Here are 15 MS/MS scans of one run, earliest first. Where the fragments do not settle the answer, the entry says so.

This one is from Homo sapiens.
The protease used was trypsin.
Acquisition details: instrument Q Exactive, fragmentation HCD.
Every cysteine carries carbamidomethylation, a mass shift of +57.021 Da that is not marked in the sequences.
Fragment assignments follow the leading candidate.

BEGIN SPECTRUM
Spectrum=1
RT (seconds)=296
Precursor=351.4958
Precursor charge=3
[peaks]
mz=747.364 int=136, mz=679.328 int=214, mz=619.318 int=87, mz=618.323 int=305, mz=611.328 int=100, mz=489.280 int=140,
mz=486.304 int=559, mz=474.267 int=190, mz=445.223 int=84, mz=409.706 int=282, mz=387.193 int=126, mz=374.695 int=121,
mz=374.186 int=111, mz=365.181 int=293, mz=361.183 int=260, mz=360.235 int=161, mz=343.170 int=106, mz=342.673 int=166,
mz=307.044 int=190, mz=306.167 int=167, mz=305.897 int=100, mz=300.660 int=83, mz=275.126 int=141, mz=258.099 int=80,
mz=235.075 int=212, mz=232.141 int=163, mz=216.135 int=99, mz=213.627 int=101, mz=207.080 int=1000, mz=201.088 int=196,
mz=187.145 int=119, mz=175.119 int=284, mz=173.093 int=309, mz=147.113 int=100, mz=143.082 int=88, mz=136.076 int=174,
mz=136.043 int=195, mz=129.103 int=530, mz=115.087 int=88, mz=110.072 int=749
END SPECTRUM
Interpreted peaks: none
Proposed peptide: unidentified

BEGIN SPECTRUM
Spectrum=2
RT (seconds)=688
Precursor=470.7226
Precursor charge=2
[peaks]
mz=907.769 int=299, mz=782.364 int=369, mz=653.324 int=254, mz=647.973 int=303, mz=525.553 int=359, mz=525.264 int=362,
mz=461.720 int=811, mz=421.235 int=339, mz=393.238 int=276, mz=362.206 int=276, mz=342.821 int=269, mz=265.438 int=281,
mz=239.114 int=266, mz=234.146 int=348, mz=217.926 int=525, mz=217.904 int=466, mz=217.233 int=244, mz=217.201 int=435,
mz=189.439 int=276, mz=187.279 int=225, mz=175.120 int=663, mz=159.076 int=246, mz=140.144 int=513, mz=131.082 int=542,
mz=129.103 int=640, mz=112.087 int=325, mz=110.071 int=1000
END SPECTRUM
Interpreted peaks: 234.146 is y2 +SK | 362.206 is y3 +Q | 525.264 is y4 +Y | 653.324 is y5 +Q | 782.364 is y6 +E | 159.076 is b2 +GT | 129.103 is y1-H2O | 131.082 is a2 | 461.720 is precursor-H2O(2+)
Proposed peptide: GTEQYQSK (very likely)
Matched intensity: 35%
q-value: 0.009

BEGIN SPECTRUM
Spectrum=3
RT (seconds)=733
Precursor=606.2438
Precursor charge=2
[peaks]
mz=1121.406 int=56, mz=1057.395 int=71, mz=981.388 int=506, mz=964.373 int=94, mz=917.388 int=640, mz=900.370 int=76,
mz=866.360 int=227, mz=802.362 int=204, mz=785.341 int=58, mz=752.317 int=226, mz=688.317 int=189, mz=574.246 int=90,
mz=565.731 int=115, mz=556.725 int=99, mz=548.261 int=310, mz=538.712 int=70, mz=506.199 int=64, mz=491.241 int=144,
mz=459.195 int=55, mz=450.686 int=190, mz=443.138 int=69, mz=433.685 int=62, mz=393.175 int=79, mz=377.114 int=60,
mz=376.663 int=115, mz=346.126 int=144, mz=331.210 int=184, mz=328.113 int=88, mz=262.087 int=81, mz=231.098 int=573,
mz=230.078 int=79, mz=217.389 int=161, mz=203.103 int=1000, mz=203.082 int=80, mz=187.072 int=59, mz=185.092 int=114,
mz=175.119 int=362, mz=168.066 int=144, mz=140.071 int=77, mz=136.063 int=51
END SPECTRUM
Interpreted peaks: 175.119 is y1 +R | 331.210 is y3 +GV | 491.241 is y4 +C | 548.261 is y5 +G | 752.317 is y7 +M(ox)G | 376.663 is y7(2+) | 866.360 is y8 +N | 433.685 is y8(2+) | 981.388 is y9 +D | 231.098 is b2 +TE | 346.126 is b3 +D | 688.317 is y7-CH4SO | 802.362 is y8-CH4SO | 917.388 is y9-CH4SO | 328.113 is b3-H2O | 443.138 is b4-NH3 | 203.103 is a2 | 574.246 is precursor-CH4SO(2+) | 230.078 is int DN | 262.087 is int NM(ox) | 377.114 is int DNM(ox)
Proposed peptide: TEDNM(ox)GGCGVR (near certain)
Matched intensity: 76%
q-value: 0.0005

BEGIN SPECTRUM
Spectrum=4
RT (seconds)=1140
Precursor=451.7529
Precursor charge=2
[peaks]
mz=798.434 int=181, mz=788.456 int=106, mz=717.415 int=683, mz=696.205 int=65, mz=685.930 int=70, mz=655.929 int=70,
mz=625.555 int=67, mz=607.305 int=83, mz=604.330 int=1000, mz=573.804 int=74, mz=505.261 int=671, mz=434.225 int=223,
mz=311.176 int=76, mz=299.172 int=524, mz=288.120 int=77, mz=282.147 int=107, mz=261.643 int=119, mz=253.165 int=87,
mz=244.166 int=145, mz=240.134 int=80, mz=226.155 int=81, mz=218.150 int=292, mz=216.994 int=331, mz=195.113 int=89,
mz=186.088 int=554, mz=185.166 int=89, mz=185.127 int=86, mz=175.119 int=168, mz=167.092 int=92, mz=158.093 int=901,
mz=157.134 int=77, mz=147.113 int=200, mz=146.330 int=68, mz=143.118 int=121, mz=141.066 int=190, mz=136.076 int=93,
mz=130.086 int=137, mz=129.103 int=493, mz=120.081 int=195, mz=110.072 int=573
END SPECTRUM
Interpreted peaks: 147.113 is y1 +K | 218.150 is y2 +A | 434.225 is y4 +SE | 505.261 is y5 +A | 604.330 is y6 +V | 717.415 is y7 +L | 788.456 is y8 +A | 186.088 is b2 +NA | 299.172 is b3 +L | 129.103 is y1-H2O | 130.086 is y1-NH3 | 282.147 is b3-NH3 | 158.093 is a2 | 157.134 is int AL-CO | 185.127 is int AL | 288.120 is int ASE
Proposed peptide: NALVASEAK (near certain)
Matched intensity: 66%
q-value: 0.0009

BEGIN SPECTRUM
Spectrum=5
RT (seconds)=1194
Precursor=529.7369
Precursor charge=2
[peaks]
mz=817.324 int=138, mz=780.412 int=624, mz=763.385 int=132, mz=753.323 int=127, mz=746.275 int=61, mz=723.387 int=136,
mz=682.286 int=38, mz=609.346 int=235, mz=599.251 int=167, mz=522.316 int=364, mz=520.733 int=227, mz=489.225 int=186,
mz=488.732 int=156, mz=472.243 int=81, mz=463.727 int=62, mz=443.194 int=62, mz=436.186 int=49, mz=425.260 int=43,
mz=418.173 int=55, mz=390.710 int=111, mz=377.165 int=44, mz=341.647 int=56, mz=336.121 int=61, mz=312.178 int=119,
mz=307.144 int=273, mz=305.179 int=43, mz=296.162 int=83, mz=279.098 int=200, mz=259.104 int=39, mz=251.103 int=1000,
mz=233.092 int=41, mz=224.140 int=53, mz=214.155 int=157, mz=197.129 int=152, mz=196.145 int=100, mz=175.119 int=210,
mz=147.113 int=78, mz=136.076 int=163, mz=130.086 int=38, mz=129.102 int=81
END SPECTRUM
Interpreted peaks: 147.113 is y1 +K | 307.144 is y2 +C | 436.186 is y3 +E | 599.251 is y4 +Y | 817.324 is y6 +AM(ox) | 129.102 is y1-H2O | 130.086 is y1-NH3 | 418.173 is y3-H2O | 682.286 is y5-CH4SO | 753.323 is y6-CH4SO | 224.140 is b2-H2O | 296.162 is b3-NH3 | 443.194 is b4-NH3 | 214.155 is a2 | 520.733 is precursor-H2O(2+) | 136.076 is Imm-Y
Proposed peptide: QLAM(ox)YECK (near certain)
Matched intensity: 30%
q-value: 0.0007

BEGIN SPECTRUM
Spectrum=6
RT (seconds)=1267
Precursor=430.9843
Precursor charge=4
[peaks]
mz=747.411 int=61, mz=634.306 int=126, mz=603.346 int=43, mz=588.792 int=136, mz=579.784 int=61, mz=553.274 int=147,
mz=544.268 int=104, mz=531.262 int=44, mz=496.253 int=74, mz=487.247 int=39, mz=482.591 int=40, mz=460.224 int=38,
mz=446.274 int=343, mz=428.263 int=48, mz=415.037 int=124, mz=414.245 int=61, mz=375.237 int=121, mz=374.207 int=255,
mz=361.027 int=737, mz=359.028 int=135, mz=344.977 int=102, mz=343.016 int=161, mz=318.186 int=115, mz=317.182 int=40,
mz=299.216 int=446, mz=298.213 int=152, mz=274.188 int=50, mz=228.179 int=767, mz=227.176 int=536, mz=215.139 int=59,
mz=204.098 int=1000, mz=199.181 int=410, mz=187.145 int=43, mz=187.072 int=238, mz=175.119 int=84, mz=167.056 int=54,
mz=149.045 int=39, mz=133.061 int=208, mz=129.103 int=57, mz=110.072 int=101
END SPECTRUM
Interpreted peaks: 175.119 is y1 +R | 274.188 is y2 +V | 375.237 is y3 +T | 446.274 is y4 +A | 496.253 is b5 | 553.274 is b11(2+) | 588.792 is b12(2+) +A | 428.263 is y4-H2O | 487.247 is b10-H2O(2+) | 544.268 is b11-H2O(2+) | 579.784 is b12-H2O(2+) | 110.072 is Imm-H
Proposed peptide: ASVHTLSGHTNAVATVR (very likely)
Matched intensity: 18%
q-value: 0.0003

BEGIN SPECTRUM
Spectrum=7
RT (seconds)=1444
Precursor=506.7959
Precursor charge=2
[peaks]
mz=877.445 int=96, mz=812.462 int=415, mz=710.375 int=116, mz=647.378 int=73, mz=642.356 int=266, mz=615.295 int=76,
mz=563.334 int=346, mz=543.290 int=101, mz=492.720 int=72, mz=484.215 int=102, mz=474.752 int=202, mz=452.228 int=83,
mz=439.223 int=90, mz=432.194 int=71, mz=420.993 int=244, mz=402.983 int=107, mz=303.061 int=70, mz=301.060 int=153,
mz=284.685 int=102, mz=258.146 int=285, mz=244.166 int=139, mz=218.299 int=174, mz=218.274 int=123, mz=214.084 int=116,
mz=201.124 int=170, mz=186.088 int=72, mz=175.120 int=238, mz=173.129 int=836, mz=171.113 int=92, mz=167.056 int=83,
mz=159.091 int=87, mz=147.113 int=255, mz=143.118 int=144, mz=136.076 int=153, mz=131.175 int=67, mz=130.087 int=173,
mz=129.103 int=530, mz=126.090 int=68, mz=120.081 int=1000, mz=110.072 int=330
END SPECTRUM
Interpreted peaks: 147.113 is y1 +K | 244.166 is y2 +P | 543.290 is y5 +GNQ | 642.356 is y6 +V | 812.462 is y8 +GI | 201.124 is b2 +TV | 258.146 is b3 +G | 129.103 is y1-H2O | 130.087 is y1-NH3 | 173.129 is a2
Proposed peptide: TVGIVGNQPK (very likely)
Matched intensity: 40%
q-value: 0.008

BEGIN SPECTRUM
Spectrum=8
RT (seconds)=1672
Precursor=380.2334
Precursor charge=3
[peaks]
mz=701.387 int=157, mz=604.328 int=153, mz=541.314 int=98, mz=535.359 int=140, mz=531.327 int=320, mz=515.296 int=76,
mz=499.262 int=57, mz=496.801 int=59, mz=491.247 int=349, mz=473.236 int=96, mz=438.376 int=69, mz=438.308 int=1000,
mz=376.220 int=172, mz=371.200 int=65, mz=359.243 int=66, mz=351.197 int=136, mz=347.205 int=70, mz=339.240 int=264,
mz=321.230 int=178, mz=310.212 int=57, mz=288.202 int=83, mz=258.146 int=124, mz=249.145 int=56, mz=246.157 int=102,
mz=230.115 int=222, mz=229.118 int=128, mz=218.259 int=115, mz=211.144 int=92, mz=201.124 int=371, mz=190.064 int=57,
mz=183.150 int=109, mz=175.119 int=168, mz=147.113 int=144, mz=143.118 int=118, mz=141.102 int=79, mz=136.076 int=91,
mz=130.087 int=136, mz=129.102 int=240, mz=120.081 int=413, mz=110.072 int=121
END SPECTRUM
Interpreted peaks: 147.113 is y1 +K | 376.220 is y3 +TQ | 491.247 is y4 +D | 604.328 is y5 +L | 701.387 is y6 +P | 351.197 is y6(2+) | 339.240 is b3 +KPI | 438.308 is b4 +V | 535.359 is b5 +P | 496.801 is b9(2+) | 129.102 is y1-H2O | 130.087 is y1-NH3 | 258.146 is y2-NH3 | 473.236 is y4-H2O | 321.230 is b3-H2O | 211.144 is b4-NH3(2+) | 201.124 is int LD-CO | 229.118 is int LD | 230.115 is int TQ | 310.212 is int PIV
Proposed peptide: KPIVPLDTQK (near certain)
Matched intensity: 64%
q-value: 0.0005

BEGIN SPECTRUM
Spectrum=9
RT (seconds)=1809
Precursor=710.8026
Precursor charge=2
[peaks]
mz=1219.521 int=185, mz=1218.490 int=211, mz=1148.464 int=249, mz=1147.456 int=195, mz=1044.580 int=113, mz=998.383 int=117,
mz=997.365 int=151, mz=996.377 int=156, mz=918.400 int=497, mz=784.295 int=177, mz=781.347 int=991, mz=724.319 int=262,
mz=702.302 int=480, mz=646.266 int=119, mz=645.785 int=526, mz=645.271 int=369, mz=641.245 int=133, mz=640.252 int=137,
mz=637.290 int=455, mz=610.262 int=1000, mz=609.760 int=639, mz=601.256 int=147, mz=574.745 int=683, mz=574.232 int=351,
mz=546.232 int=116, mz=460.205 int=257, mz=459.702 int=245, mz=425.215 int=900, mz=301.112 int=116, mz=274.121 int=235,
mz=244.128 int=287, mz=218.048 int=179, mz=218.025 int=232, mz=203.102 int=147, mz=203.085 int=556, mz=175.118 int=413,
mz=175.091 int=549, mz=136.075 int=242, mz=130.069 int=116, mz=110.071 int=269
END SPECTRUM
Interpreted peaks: 175.118 is y1 +R | 425.215 is y3 +SY | 637.290 is y5 +PD | 724.319 is y6 +S | 781.347 is y7 +G | 918.400 is y8 +H | 459.702 is y8(2+) | 1147.456 is y11 +GGD | 574.232 is y11(2+) | 1218.490 is y12 +A | 609.760 is y12(2+) | 645.271 is y13(2+) +A | 203.085 is b2 +MA | 274.121 is b3 +A | 640.252 is b7 | 784.295 is b9 +GS | 996.377 is b11 +PD | 601.256 is y12-NH3(2+) | 175.091 is a2 | 301.112 is int AGGD | 110.071 is Imm-H | 136.075 is Imm-Y | 460.205 is y8(2+)+i | 1148.464 is y11+i
Proposed peptide: MAAGGDHGSPDSYR (near certain)
Matched intensity: 65%
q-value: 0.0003

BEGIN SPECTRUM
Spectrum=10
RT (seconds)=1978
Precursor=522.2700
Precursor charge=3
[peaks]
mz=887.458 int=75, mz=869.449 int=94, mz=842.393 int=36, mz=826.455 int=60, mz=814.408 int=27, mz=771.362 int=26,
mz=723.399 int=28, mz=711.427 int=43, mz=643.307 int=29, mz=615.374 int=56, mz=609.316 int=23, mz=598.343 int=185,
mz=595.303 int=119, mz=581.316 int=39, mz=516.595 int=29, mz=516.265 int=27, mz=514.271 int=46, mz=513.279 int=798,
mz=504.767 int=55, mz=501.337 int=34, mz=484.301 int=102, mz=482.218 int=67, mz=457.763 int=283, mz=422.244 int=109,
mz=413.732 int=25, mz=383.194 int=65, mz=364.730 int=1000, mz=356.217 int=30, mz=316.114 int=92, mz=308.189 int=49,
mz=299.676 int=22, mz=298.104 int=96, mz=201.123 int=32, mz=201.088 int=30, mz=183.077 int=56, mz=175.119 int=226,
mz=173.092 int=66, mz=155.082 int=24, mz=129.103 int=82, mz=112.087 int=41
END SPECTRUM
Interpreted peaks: 175.119 is y1 +R | 482.218 is y3 +FC | 595.303 is y4 +L | 723.399 is y5 +K | 643.307 is b5 | 771.362 is b6 +Q | 842.393 is b7 +A | 814.408 is a7 | 516.265 is precursor-H2O(3+) | 516.595 is precursor-NH3(3+) | 112.087 is Imm-R-NH3
Proposed peptide: EDRLEQAKLFCR (very likely)
Matched intensity: 15%
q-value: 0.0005

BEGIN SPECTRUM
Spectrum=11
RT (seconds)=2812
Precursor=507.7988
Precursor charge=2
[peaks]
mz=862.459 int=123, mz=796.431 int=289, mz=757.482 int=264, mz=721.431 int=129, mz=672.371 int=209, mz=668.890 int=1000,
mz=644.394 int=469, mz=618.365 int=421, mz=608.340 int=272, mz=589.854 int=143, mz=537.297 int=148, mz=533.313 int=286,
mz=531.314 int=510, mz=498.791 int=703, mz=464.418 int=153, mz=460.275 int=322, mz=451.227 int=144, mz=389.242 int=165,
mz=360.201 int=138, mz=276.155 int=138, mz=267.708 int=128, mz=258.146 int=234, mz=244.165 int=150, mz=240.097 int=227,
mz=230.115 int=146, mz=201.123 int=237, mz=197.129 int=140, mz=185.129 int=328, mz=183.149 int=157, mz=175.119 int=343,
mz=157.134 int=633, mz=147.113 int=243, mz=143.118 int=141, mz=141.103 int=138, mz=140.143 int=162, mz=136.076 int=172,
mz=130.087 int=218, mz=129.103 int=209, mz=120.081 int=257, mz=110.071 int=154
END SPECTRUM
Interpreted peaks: 147.113 is y1 +K | 276.155 is y2 +E | 389.242 is y3 +L | 460.275 is y4 +A | 531.314 is y5 +A | 644.394 is y6 +L | 757.482 is y7 +I | 129.103 is y1-H2O | 130.087 is y1-NH3 | 258.146 is y2-H2O | 240.097 is b2-H2O | 537.297 is b5-H2O | 608.340 is b6-H2O | 721.431 is b7-H2O | 230.115 is a2 | 498.791 is precursor-H2O(2+) | 157.134 is int LA-CO | 185.129 is int LA
Proposed peptide: QEILAALEK (near certain)
Matched intensity: 51%
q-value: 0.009

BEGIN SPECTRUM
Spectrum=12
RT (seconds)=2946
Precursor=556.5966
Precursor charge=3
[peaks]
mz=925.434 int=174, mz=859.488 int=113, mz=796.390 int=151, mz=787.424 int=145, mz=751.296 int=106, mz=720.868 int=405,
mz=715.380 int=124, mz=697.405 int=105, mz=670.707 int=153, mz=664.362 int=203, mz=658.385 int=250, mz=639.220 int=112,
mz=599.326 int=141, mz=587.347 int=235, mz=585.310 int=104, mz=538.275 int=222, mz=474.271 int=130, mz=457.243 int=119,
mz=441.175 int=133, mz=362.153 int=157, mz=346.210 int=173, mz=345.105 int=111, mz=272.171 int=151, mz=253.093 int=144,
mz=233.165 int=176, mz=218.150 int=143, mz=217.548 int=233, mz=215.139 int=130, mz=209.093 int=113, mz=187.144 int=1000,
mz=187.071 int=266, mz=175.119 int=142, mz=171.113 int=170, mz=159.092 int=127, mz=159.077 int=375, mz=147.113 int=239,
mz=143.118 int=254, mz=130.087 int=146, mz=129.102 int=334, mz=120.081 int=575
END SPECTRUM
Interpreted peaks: none
Proposed peptide: none found

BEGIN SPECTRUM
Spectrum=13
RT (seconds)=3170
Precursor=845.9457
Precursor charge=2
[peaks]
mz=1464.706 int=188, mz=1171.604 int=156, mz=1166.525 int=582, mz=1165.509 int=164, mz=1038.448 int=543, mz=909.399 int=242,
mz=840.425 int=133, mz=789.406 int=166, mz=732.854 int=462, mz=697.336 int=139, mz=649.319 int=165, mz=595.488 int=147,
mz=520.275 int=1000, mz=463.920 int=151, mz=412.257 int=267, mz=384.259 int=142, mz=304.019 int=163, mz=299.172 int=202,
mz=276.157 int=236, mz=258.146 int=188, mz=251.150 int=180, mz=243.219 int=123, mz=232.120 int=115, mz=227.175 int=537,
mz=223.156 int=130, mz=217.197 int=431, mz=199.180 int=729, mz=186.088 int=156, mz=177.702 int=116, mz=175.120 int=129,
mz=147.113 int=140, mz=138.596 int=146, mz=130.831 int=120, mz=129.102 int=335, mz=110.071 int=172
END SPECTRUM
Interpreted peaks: 147.113 is y1 +K | 276.157 is y2 +E | 520.275 is y4 +PF | 649.319 is y5 +E | 909.399 is y7 +ME | 1038.448 is y8 +E | 1166.525 is y9 +K | 697.336 is y11(2+) +NL | 1464.706 is y12 +A | 732.854 is y12(2+) | 789.406 is y13(2+) +L | 227.175 is b2 +LL | 412.257 is b4 +AN | 1171.604 is b10 | 129.102 is y1-H2O | 258.146 is y2-H2O | 199.180 is a2 | 384.259 is a4 | 186.088 is int AN | 299.172 is int LAN
Proposed peptide: LLANLKEMEEPFEK (near certain)
Matched intensity: 73%
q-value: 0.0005

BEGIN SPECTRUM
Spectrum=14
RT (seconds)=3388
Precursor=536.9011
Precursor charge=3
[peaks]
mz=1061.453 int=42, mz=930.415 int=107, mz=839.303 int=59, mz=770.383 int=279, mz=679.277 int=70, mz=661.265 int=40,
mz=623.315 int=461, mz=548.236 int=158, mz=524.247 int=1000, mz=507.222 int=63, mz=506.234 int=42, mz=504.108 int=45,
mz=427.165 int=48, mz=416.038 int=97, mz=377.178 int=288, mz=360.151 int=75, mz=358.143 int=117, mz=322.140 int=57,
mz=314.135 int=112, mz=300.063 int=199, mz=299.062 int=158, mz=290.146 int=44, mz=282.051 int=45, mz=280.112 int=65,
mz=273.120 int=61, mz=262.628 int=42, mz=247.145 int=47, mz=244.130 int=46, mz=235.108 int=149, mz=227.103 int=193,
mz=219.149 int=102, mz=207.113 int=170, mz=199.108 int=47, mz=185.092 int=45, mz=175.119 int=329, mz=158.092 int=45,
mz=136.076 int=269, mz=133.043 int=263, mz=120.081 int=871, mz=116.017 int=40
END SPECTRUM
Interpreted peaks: 175.119 is y1 +R | 290.146 is y2 +D | 377.178 is y3 +S | 524.247 is y4 +F | 262.628 is y4(2+) | 623.315 is y5 +V | 770.383 is y6 +F | 930.415 is y7 +C | 1061.453 is y8 +M | 235.108 is b2 +YA | 322.140 is b3 +S | 548.236 is b5 +PE | 679.277 is b6 +M | 839.303 is b7 +C | 158.092 is y1-NH3 | 273.120 is y2-NH3 | 360.151 is y3-NH3 | 506.234 is y4-H2O | 507.222 is y4-NH3 | 661.265 is b6-H2O | 207.113 is a2 | 185.092 is int SP | 199.108 is int PE-CO | 219.149 is int FV-CO | 227.103 is int PE | 247.145 is int FV | 314.135 is int SPE | 358.143 is int PEM | 120.081 is Imm-F | 133.043 is Imm-C(cam) | 136.076 is Imm-Y
Proposed peptide: YASPEMCFVFSDR (near certain)
Matched intensity: 88%
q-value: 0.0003

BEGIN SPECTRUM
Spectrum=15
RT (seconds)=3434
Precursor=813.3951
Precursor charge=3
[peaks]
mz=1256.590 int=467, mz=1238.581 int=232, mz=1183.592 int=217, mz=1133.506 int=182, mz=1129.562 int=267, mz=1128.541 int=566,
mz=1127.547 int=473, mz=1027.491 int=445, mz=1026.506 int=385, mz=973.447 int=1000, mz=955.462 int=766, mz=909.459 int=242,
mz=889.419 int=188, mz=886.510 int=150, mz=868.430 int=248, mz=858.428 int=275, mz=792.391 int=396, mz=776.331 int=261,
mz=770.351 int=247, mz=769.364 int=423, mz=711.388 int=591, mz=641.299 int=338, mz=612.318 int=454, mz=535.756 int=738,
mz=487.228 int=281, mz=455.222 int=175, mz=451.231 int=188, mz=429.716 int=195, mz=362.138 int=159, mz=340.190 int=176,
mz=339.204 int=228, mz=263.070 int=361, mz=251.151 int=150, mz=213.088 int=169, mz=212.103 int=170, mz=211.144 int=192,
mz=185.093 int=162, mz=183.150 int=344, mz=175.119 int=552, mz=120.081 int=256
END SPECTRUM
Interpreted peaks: 175.119 is y1 +R | 886.510 is y7 | 776.331 is b5 | 889.419 is b6 +I
Proposed peptide: RCCLWIQDLCM(ox)DLQNLKR (toss-up)
Apparently also in the isolation window: HLM(ox)TLVM(ox)DPLQTASVQWFER [z=3] - 251.151 is b2 | 451.231 is y3 | 612.318 is b5 | 711.388 is b6 | 973.447 is b8 | 1183.592 is b10